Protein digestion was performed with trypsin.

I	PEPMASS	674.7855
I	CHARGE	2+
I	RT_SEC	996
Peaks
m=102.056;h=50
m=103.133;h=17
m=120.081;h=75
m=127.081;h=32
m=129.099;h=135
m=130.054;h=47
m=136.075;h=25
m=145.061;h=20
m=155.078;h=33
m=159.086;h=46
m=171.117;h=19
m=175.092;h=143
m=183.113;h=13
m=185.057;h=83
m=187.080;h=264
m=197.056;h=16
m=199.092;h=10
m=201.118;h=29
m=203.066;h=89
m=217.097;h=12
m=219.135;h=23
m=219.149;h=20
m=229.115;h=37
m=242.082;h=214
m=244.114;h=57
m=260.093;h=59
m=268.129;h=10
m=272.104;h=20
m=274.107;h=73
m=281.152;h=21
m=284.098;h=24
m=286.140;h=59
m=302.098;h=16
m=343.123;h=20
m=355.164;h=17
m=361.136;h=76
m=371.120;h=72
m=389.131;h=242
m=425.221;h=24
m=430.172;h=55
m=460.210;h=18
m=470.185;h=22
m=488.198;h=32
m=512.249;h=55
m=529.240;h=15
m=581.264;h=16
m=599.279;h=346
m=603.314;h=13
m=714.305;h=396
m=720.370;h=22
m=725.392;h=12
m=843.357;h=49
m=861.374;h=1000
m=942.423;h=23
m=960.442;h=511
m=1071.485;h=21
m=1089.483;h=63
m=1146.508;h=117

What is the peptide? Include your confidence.
#1 DSGEVFDSSYSR - near certain

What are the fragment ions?
  861.374 y7
  960.442 y8
  714.305 y6
  599.279 y5
  389.131 b4
  1146.508 y10
  203.066 b2
  185.057 b2-H2O
  361.136 a4
  120.081 imm F
  371.120 b4-H2O
  1089.483 y9
  286.140 internal-GEV
  512.249 y4
  102.056 imm E
  843.357 y7-H2O
  488.198 b5
  136.075 imm Y
  942.423 y8-H2O
  470.185 b5-H2O
  145.061 internal-SG
  581.264 y5-H2O
  268.129 internal-GEV-H2O

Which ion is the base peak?
m/z 861.374 corresponds to y7, i.e. the last 7 residues (FDSSYSR), charge 1+.